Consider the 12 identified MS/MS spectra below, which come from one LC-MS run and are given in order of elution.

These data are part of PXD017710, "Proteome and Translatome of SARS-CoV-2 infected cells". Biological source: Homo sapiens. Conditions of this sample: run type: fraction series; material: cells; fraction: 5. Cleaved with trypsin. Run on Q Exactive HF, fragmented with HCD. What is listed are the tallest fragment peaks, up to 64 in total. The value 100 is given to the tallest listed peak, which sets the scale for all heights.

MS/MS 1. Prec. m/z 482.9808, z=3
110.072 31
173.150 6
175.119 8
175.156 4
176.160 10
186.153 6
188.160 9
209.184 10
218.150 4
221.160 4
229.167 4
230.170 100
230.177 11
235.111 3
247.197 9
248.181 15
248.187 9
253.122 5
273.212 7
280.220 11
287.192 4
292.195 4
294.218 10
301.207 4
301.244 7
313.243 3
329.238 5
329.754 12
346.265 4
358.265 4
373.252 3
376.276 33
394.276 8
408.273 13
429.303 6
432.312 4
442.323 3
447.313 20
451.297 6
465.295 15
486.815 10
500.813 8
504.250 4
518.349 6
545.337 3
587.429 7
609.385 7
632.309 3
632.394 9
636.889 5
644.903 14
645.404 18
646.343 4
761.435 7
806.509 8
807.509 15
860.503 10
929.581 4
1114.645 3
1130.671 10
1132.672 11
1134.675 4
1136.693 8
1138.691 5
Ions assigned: 376.276 (y1 +K[TMT6plex]); 447.313 (y2 +A); 518.349 (y3 +A); 632.394 (y4 +N); 761.435 (y5 +E); 860.503 (y6 +V); 587.429 (b1 +[TMT6plex]-K[TMT6plex]); 294.218 (b1++); 408.273 (b3++ +VE); 929.581 (b4 +N); 465.295 (b4++); 500.813 (b5++ +A); 358.265 (y1-H2O); 429.303 (y2-H2O); 230.170 (cleaved tag)
Match: [TMT6plex]-K[TMT6plex]VENAAK[TMT6plex]
Match probability: 0.99
Alternatives: -
PTMs: a TMT 6/10/11-plex tag on the N-terminus, a TMT 6/10/11-plex tag on K1 and a TMT 6/10/11-plex tag on K7
Precursor mass error: +2.2 ppm

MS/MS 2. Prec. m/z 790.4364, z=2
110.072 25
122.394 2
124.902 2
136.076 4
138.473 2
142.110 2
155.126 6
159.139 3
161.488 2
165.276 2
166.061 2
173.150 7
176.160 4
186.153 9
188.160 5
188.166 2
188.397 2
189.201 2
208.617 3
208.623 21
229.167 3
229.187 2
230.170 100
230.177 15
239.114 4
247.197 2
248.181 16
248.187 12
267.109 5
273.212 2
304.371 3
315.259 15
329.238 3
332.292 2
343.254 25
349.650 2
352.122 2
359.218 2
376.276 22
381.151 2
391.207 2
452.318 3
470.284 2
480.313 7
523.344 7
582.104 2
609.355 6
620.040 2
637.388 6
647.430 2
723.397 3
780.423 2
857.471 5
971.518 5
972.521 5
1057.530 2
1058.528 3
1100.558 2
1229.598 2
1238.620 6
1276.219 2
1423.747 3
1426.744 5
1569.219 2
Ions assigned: 376.276 (y1 +K[TMT6plex]); 523.344 (y2 +F); 637.388 (y3 +N); 857.471 (y5 +GY); 971.518 (y6 +N); 1100.558 (y7 +E); 343.254 (b1 +[TMT6plex]-I); 480.313 (b2 +H); 609.355 (b3 +E); 723.397 (b4 +N); 780.423 (b5 +G); 1057.530 (b7 +YN); 315.259 (a1); 452.318 (a2); 381.151 (internal-HEN); 110.072 (imm H); 136.076 (imm Y); 230.170 (cleaved tag); 972.521 (y6 M+1); 1058.528 (b7 M+1)
Match: [TMT6plex]-IHENGYNFK[TMT6plex]
Match probability: 0.99
Alternatives: -
PTMs: a TMT 6/10/11-plex tag on the N-terminus and a TMT 6/10/11-plex tag on K9
Precursor mass error: +1.4 ppm

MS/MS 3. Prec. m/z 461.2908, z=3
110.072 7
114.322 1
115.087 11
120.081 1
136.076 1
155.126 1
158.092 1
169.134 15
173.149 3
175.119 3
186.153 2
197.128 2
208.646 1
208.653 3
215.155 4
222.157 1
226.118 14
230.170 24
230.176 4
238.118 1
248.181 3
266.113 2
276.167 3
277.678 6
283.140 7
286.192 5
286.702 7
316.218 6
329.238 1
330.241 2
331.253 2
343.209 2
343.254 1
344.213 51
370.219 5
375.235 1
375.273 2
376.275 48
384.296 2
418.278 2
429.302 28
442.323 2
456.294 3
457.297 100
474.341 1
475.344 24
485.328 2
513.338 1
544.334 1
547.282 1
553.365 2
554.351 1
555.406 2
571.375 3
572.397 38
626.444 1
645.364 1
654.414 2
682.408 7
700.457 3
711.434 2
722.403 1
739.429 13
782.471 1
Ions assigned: 376.275 (y1 +K[TMT6plex]); 475.344 (y2 +V); 572.397 (y3 +P); 286.702 (y3++); 700.457 (y5 +GA); 344.213 (b1 +[TMT6plex]-N); 457.297 (b2 +I); 554.351 (b3 +P); 682.408 (b4 +Q); 739.429 (b5 +G); 722.403 (b5-NH3); 316.218 (a1); 429.302 (a2); 654.414 (a4); 711.434 (a5); 169.134 (internal-PV-CO); 197.128 (internal-PV); 226.118 (internal-PQ); 283.140 (internal-PQG); 230.170 (cleaved tag)
Match: [TMT6plex]-NIPQGAPVK[TMT6plex]
Match probability: 0.99
Alternatives: -
PTMs: a TMT 6/10/11-plex tag on the N-terminus and a TMT 6/10/11-plex tag on K9
Precursor mass error: +0.8 ppm

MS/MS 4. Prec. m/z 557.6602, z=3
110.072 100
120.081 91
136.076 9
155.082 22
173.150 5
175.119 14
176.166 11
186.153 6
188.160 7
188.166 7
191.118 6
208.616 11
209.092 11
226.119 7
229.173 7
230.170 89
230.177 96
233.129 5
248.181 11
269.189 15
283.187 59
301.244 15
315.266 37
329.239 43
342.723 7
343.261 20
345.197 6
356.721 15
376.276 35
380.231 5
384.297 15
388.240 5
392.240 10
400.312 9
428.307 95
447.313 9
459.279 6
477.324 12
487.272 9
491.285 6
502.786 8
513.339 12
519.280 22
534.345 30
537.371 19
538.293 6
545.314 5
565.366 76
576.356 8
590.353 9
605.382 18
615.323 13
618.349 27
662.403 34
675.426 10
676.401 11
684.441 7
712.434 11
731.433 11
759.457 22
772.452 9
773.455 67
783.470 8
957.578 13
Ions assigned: 376.276 (y1 +K[TMT6plex]); 477.324 (y2 +T); 534.345 (y3 +G); 605.382 (y4 +A); 662.403 (y5 +G); 759.457 (y6 +P); 380.231 (y6++); 329.239 (b1 +[TMT6plex]-V); 428.307 (b2 +V); 565.366 (b3 +H); 283.187 (b3++); 712.434 (b4 +F); 356.721 (b4++); 783.470 (b5 +A); 392.240 (b5++); 301.244 (a1); 400.312 (a2); 537.371 (a3); 684.441 (a4); 155.082 (internal-PG); 226.119 (internal-PGA); 110.072 (imm H); 120.081 (imm F); 230.170 (cleaved tag)
Match: [TMT6plex]-VVHFAEPGAGTK[TMT6plex]
Match probability: 0.99
Alternatives: -
PTMs: a TMT 6/10/11-plex tag on the N-terminus and a TMT 6/10/11-plex tag on K12
Precursor mass error: +1.8 ppm

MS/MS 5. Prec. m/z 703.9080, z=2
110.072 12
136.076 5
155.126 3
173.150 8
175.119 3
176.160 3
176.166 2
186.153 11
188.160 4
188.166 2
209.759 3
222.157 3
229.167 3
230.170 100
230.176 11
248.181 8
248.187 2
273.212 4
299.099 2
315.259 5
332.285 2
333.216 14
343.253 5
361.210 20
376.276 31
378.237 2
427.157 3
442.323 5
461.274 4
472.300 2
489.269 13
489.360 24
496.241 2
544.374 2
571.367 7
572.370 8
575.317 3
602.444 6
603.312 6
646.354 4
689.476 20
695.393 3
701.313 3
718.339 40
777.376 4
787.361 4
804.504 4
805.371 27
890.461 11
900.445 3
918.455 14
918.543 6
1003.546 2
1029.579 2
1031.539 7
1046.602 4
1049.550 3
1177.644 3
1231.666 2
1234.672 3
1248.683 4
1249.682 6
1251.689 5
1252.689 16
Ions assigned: 376.276 (y1 +K[TMT6plex]); 489.360 (y2 +L); 602.444 (y3 +I); 689.476 (y4 +S); 804.504 (y5 +D); 918.543 (y6 +N); 1046.602 (y7 +Q); 361.210 (b1 +[TMT6plex]-M); 489.269 (b2 +Q); 603.312 (b3 +N); 718.339 (b4 +D); 805.371 (b5 +S); 918.455 (b6 +I); 1031.539 (b7 +L); 1029.579 (y7-NH3); 701.313 (b4-NH3); 787.361 (b5-H2O); 900.445 (b6-H2O); 333.216 (a1); 461.274 (a2); 575.317 (a3); 777.376 (a5); 890.461 (a6); 1003.546 (a7); 695.393 (p-NH3++); 230.170 (cleaved tag)
Match: [TMT6plex]-MQNDSILK[TMT6plex]
Match probability: 0.99
Alternatives: -
PTMs: a TMT 6/10/11-plex tag on the N-terminus and a TMT 6/10/11-plex tag on K8
Precursor mass error: +0.7 ppm

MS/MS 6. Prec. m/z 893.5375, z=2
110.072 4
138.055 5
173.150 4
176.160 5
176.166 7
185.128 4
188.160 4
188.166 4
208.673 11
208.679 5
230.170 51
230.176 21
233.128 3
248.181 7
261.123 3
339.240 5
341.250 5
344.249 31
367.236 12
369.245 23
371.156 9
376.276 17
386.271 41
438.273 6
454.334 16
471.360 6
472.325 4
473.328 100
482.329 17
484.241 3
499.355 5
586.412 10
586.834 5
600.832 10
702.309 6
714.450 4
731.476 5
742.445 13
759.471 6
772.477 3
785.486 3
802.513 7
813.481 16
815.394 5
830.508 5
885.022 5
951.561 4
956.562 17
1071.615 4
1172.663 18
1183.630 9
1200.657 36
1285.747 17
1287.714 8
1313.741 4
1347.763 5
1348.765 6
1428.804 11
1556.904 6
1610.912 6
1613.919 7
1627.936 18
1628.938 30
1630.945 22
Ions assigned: 376.276 (y1 +K[TMT6plex]); 473.328 (y2 +P); 586.412 (y3 +I); 772.477 (y5 +GE); 956.562 (y7 +PS); 1287.714 (y10 +PYA); 386.271 (b1 +[TMT6plex]-R); 499.355 (b2 +I); 759.471 (b4 +PY); 830.508 (b5 +A); 1071.615 (b8 +PSG); 1200.657 (b9 +E); 600.832 (b9++); 1313.741 (b10 +I); 586.834 (y9-H2O++); 482.329 (b2-NH3); 742.445 (b4-NH3); 813.481 (b5-NH3); 1183.630 (b9-NH3); 471.360 (a2); 731.476 (a4); 802.513 (a5); 1172.663 (a9); 1285.747 (a10); 885.022 (p-NH3++); 233.128 (internal-PY-CO); 261.123 (internal-PY); 371.156 (internal-PSGE); 484.241 (internal-PSGEI); 230.170 (cleaved tag)
Match: [TMT6plex]-RIPYAPSGEIPK[TMT6plex]
Match probability: 0.99
Alternatives: -
PTMs: a TMT 6/10/11-plex tag on the N-terminus and a TMT 6/10/11-plex tag on K12
Precursor mass error: +2.8 ppm

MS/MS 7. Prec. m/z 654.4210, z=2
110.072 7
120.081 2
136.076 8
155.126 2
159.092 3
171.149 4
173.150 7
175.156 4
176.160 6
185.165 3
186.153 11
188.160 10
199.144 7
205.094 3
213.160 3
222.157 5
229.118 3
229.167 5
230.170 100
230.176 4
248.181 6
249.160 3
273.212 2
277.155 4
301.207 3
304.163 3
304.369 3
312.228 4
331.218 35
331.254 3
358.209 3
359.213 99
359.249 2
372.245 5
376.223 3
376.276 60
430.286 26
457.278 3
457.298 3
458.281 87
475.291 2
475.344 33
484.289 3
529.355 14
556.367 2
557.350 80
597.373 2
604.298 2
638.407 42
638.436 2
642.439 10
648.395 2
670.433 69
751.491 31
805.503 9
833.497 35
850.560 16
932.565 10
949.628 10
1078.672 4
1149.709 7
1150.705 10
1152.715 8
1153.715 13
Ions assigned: 376.276 (y1 +K[TMT6plex]); 475.344 (y2 +V); 638.407 (y3 +Y); 751.491 (y4 +L); 850.560 (y5 +V); 949.628 (y6 +V); 359.213 (b1 +[TMT6plex]-E); 458.281 (b2 +V); 557.350 (b3 +V); 670.433 (b4 +L); 833.497 (b5 +Y); 932.565 (b6 +V); 359.249 (y1-NH3); 331.218 (a1); 430.286 (a2); 529.355 (a3); 642.439 (a4); 805.503 (a5); 171.149 (internal-VV-CO); 185.165 (internal-VL-CO); 199.144 (internal-VV); 213.160 (internal-VL); 249.160 (internal-LY-CO); 277.155 (internal-LY); 312.228 (internal-VVL); 376.223 (internal-VLY); 475.291 (internal-VVLY); 136.076 (imm Y); 230.170 (cleaved tag)
Match: [TMT6plex]-EVVLYVK[TMT6plex]
Match probability: 0.99
Alternatives: -
PTMs: a TMT 6/10/11-plex tag on the N-terminus and a TMT 6/10/11-plex tag on K7
Precursor mass error: +0.6 ppm

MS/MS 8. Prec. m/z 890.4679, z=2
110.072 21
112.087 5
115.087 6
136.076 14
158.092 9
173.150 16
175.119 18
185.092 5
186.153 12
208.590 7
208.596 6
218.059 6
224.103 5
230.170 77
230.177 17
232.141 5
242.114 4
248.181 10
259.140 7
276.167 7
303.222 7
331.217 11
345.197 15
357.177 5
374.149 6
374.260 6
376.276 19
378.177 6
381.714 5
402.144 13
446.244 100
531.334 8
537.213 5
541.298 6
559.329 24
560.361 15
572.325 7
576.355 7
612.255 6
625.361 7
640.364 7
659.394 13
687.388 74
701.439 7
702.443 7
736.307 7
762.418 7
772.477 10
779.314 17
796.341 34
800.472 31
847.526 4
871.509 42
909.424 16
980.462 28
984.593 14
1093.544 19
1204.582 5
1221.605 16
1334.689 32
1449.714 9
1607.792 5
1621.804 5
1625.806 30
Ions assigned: 175.119 (y1 +R); 232.141 (y2 +G); 612.255 (y5 +GC[Carbamidomethyl]Y); 796.341 (y7 +PS); 909.424 (y8 +L); 980.462 (y9 +A); 1093.544 (y10 +I); 1221.605 (y11 +Q); 1334.689 (y12 +I); 1449.714 (y13 +D); 331.217 (b1 +[TMT6plex]-T); 446.244 (b2 +D); 559.329 (b3 +I); 687.388 (b4 +Q); 800.472 (b5 +I); 871.509 (b6 +A); 984.593 (b7 +L); 158.092 (y1-NH3); 378.177 (y3-NH3); 779.314 (y7-NH3); 1204.582 (y11-NH3); 303.222 (a1); 531.334 (a3); 659.394 (a4); 772.477 (a5); 185.092 (internal-PS); 218.059 (internal-GC[Carbamidomethyl]); 224.103 (internal-PSG-H2O); 242.114 (internal-PSG); 357.177 (internal-DIQ); 402.144 (internal-PSGC[Carbamidomethyl]); 112.087 (imm R-NH3); 136.076 (imm Y); 230.170 (cleaved tag)
Match: [TMT6plex]-TDIQIALPSGC[Carbamidomethyl]YGR
Match probability: 0.99
Alternatives: -
PTMs: a TMT 6/10/11-plex tag on the N-terminus and carbamidomethylation on C11
Precursor mass error: +1.4 ppm

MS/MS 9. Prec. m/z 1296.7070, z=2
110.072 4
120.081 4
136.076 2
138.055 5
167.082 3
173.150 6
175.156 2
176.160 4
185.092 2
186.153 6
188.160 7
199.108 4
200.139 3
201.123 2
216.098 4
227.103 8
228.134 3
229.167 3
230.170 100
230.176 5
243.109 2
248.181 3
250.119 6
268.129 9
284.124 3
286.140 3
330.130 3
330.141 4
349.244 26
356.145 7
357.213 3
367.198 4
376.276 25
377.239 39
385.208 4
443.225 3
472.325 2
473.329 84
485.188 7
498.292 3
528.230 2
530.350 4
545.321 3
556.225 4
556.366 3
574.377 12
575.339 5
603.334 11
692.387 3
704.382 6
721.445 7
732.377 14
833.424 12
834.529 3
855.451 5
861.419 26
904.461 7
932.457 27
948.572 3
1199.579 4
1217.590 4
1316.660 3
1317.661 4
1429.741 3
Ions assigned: 376.276 (y1 +K[TMT6plex]); 473.329 (y2 +P); 574.377 (y3 +T); 721.445 (y4 +F); 834.529 (y5 +L); 948.572 (y6 +N); 377.239 (b1 +[TMT6plex]-F); 603.334 (b3 +PE); 732.377 (b4 +E); 861.419 (b5 +E); 932.457 (b6 +A); 1217.590 (b9 +PST); 1316.660 (b10 +V); 1429.741 (b11 +L); 556.366 (y3-H2O); 1199.579 (b9-H2O); 349.244 (a1); 575.339 (a3); 704.382 (a4); 833.424 (a5); 904.461 (a6); 167.082 (internal-PS-H2O); 185.092 (internal-PS); 199.108 (internal-TP); 200.139 (internal-NL-CO); 201.123 (internal-TV); 216.098 (internal-SQ); 227.103 (internal-PE); 228.134 (internal-NL); 243.109 (internal-QN); 268.129 (internal-PST-H2O); 286.140 (internal-PST); 330.130 (internal-EEA); 330.141 (internal-SQN); 356.145 (internal-PEE); 385.208 (internal-PSTV); 443.225 (internal-LSQN); 485.188 (internal-PEEE); 498.292 (internal-PSTVL); 556.225 (internal-PEEEA); 120.081 (imm F); 230.170 (cleaved tag); 1317.661 (b10 M+1)
Match: [TMT6plex]-FPEEEAPSTVLSQNLFTPK[TMT6plex]
Match probability: 0.99
Alternatives: -
PTMs: a TMT 6/10/11-plex tag on the N-terminus and a TMT 6/10/11-plex tag on K19
Precursor mass error: +4.1 ppm

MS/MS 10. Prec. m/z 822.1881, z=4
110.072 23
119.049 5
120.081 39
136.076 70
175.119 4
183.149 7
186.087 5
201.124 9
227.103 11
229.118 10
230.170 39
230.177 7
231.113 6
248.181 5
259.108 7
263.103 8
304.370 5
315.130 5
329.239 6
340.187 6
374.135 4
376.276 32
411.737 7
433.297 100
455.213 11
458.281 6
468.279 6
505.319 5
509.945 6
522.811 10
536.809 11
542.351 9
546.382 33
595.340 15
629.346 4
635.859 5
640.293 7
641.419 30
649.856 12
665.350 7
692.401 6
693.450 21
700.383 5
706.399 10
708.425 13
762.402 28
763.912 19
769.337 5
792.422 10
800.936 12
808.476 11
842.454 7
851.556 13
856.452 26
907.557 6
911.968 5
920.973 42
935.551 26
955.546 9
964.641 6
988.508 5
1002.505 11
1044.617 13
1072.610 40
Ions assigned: 376.276 (y1 +K[TMT6plex]); 433.297 (y2 +G); 546.382 (y3 +L); 693.450 (y4 +F); 808.476 (y5 +D); 955.546 (y6 +F); 329.239 (b1 +[TMT6plex]-V); 458.281 (b2 +E); 595.340 (b3 +H); 708.425 (b4 +I); 411.737 (b5++ +N); 935.551 (b6 +L); 468.279 (b6++); 1072.610 (b7 +H); 536.809 (b7++); 649.856 (b9++ +PE); 706.399 (b10++ +L); 763.912 (b11++ +D); 792.422 (b12++ +G); 856.452 (b13++ +Q); 920.973 (b14++ +E); 1002.505 (b15++ +Y); 911.968 (b14-H2O++); 907.557 (a6); 1044.617 (a7); 186.087 (internal-GQ); 201.124 (internal-LD-CO); 227.103 (internal-PE); 229.118 (internal-LD); 263.103 (internal-FD); 315.130 (internal-GQE); 340.187 (internal-PEL); 455.213 (internal-PELD); 640.293 (internal-PELDGQ); 110.072 (imm H); 120.081 (imm F); 136.076 (imm Y); 230.170 (cleaved tag)
Match: [TMT6plex]-VEHINLHPELDGQEYVVEFDFLGK[TMT6plex]
Match probability: 0.99
Alternatives: -
PTMs: a TMT 6/10/11-plex tag on the N-terminus and a TMT 6/10/11-plex tag on K24
Precursor mass error: +3.3 ppm

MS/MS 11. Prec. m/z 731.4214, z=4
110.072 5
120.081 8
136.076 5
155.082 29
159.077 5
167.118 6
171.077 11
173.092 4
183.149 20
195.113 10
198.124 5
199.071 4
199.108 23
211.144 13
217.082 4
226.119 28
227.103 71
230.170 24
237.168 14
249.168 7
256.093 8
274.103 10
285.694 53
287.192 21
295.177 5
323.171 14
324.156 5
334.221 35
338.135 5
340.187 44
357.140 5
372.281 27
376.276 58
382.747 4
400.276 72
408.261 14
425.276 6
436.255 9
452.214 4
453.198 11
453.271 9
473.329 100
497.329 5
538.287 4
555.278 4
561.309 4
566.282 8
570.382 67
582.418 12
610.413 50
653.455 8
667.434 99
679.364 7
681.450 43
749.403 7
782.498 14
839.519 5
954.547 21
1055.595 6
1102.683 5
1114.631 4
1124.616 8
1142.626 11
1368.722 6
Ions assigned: 376.276 (y1 +K[TMT6plex]); 473.329 (y2 +P); 237.168 (y2++); 570.382 (y3 +P); 285.694 (y3++); 667.434 (y4 +P); 334.221 (y4++); 1102.683 (y9); 287.192 (b1 +[TMT6plex]-G); 400.276 (b2 +I); 497.329 (b3 +P); 610.413 (b4 +L); 681.450 (b5 +A); 782.498 (b6 +T); 839.519 (b7 +G); 954.547 (b8 +D); 1055.595 (b9 +T); 1142.626 (b10 +S); 1368.722 (b12 +PE); 1124.616 (b10-H2O); 372.281 (a2); 582.418 (a4); 653.455 (a5); 1114.631 (a10); 155.082 (internal-PG); 159.077 (internal-TG); 167.118 (internal-PP-CO); 173.092 (internal-AT); 183.149 (internal-IP-CO); 195.113 (internal-PP); 199.071 (internal-DT-H2O); 199.108 (internal-PE-CO); 211.144 (internal-IP); 217.082 (internal-DT); 226.119 (internal-PGA); 227.103 (internal-PE); 256.093 (internal-TGD-H2O); 274.103 (internal-TGD); 323.171 (internal-PGAP); 324.156 (internal-PEP); 340.187 (internal-PEL); 436.255 (internal-PGAPL); 453.198 (internal-PEPE); 453.271 (internal-PELL); 555.278 (internal-PLATGD); 566.282 (internal-PEPEL); 679.364 (internal-PEPELL); 230.170 (cleaved tag)
Match: [TMT6plex]-GIPLATGDTSPEPELLPGAPLPPPK[TMT6plex]
Match probability: 0.99
Alternatives: -
PTMs: a TMT 6/10/11-plex tag on the N-terminus and a TMT 6/10/11-plex tag on K25
Precursor mass error: +1.6 ppm

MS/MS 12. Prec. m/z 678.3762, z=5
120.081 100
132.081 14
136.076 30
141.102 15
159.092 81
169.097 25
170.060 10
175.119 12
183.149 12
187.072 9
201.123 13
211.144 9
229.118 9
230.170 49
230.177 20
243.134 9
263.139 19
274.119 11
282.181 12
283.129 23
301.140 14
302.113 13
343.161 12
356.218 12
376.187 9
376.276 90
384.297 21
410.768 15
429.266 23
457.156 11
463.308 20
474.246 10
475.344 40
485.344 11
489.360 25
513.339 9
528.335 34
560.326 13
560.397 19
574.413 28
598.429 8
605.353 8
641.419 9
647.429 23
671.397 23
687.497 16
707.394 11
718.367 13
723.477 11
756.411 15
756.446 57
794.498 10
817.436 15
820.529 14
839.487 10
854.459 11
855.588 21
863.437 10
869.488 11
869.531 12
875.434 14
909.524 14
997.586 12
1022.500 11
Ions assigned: 376.276 (y1 +K[TMT6plex]); 475.344 (y2 +V); 574.413 (y3 +V); 687.497 (y4 +I); 855.588 (y6 +PA); 429.266 (b2 +[TMT6plex]-AQ); 528.335 (b3 +V); 641.419 (b4 +I); 756.446 (b5 +D); 869.531 (b6 +L); 997.586 (b7 +Q); 282.181 (internal-PAI); 356.218 (internal-ELL); 136.076 (imm Y); 159.092 (imm W); 230.170 (cleaved tag)
Match: [TMT6plex]-AQVIDLQAEGYWEELLDTTQPAIVVK[TMT6plex]
Match probability: 0.90
Alternatives: -
PTMs: a TMT 6/10/11-plex tag on the N-terminus and a TMT 6/10/11-plex tag on K26
Precursor mass error: +2.0 ppm